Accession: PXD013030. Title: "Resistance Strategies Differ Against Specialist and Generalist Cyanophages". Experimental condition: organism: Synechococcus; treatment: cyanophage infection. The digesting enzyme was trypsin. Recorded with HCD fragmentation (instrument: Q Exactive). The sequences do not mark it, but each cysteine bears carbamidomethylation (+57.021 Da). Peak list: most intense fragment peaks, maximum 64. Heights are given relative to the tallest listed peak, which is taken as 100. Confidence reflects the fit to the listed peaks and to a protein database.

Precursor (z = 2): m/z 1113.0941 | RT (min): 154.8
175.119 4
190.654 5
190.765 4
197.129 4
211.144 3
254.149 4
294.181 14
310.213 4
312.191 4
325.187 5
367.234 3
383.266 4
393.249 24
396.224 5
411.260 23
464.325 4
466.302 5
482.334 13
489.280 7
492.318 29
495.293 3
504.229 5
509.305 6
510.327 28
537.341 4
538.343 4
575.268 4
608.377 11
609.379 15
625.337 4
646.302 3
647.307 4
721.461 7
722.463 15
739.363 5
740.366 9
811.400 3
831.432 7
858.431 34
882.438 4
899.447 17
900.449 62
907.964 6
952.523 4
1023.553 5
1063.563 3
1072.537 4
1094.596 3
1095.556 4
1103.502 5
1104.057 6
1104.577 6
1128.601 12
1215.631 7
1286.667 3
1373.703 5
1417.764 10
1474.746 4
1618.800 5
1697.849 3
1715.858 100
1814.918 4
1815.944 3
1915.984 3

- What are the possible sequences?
  VPLTVPGSTSASPSIQVDSNLR
P(correct): 99%

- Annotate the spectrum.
  1715.858: y17; 858.431: y17 2+; 492.318: b5-H2O; 510.327: b5; 393.249: b4-H2O; 411.260: b4; 899.447: y18-NH3 2+; 294.181: internal PLT-H2O; 482.334: a5; 1128.601: y10; 1215.631: y11; 489.280: y4; 831.432: y7; 907.964: y18 2+; 1104.577: precursor-NH3 2+; 1373.703: y13; 1618.800: y16; 197.129: b2; 254.149: internal VPG; 1814.918: y18; 312.191: internal PLT; 175.119: y1; 1474.746: y14; 310.213: b3; 383.266: a4; 1063.563: y21 2+; 1697.849: y17-H2O; 1286.667: y12; 211.144: internal PL; 1915.984: y19